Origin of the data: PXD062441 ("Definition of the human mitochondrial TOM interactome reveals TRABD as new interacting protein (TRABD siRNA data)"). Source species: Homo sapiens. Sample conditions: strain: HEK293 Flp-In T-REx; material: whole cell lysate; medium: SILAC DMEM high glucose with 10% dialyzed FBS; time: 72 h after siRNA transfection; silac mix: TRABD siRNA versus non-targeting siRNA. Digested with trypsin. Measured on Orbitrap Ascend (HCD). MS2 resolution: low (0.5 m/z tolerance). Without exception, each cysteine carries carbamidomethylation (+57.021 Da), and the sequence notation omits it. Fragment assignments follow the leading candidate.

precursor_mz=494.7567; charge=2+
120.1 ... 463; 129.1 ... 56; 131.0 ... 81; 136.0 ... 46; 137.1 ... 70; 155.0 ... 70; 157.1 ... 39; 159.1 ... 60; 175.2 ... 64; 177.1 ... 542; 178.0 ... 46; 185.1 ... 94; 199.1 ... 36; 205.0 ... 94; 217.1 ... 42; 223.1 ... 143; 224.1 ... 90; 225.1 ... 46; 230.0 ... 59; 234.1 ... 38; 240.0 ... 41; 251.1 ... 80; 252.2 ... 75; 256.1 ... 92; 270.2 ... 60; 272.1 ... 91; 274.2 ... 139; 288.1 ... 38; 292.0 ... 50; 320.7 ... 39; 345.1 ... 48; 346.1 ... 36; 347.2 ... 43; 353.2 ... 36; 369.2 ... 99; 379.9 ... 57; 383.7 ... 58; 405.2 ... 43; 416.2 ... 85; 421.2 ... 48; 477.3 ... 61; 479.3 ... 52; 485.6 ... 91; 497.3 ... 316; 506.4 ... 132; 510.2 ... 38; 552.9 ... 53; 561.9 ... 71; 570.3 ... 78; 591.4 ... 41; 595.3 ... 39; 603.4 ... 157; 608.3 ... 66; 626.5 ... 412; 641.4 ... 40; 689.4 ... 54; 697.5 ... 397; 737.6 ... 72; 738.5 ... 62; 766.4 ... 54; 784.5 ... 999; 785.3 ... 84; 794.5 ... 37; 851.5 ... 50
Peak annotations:
120.1  imm F
177.1  a(2)
185.1  y(1)
205.0  b(2)
256.1  y(2)
274.2  b(3)-18
292.0  b(3)
345.1  b(4)-18
369.2  y(3)
479.3  y(4)-18
485.6  parent-18^2+
497.3  y(4)
608.3  y(5)-18
626.5  y(5)
697.5  y(6)
766.4  y(7)-18
784.5  y(7)
785.3  y(7) iso1
Peptide call: GFSAEQIAR(+10.01)
Conf.: confident, 99%
Lower-ranked matches: -
Modified residues: a heavy SILAC label on R9
Theoretical neutral mass: 987.5013 Da
Species: Homo sapiens